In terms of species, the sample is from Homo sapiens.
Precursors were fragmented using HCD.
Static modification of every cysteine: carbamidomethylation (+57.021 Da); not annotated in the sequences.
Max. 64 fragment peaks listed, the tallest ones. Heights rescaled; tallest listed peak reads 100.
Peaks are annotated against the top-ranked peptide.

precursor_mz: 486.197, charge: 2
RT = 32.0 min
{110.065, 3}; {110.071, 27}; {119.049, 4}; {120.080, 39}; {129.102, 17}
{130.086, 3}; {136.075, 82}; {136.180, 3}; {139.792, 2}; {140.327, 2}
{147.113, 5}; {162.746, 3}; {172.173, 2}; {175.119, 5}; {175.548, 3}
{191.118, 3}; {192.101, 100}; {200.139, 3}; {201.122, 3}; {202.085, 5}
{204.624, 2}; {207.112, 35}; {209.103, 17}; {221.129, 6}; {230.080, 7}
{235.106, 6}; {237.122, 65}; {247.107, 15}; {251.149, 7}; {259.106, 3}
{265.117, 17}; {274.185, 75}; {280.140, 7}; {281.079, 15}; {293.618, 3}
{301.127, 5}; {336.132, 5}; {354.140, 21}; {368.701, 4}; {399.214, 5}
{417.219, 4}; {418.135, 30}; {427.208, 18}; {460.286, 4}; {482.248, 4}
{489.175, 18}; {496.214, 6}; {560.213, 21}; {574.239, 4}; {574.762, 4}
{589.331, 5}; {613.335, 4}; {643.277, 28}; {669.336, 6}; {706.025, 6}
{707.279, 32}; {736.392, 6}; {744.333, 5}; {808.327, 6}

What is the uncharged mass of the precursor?
The expression (m/z − 1.00728) × 2 evaluates to 970.379 Da.

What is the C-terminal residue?
Aspartate (D)

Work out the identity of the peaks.
- 281.08: y2
- 418.14: y3
- 489.18: y4
- 560.21: y5
- 707.28: y6
- 354.14: y6 2+
- 808.33: y7
- 265.12: b2
- 496.21: y5-CH4SO
- 643.28: y6-CH4SO
- 744.33: y7-CH4SO
- 247.11: b2-H2O
- 237.12: a2
- 209.10: AH internal
- 280.14: AAH internal
- 427.21: FAAH internal
- 110.07: immonium H
- 120.08: immonium F
- 136.08: immonium Y

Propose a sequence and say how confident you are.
{"YTFAAHM(+15.99)D": 0.99}

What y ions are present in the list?
y2, y3, y4, y5, y6 and y7.

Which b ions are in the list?
b2.

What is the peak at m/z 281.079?
That's y2 at m/z 281.079, in other words the last 2 residues (MD), charge 1+.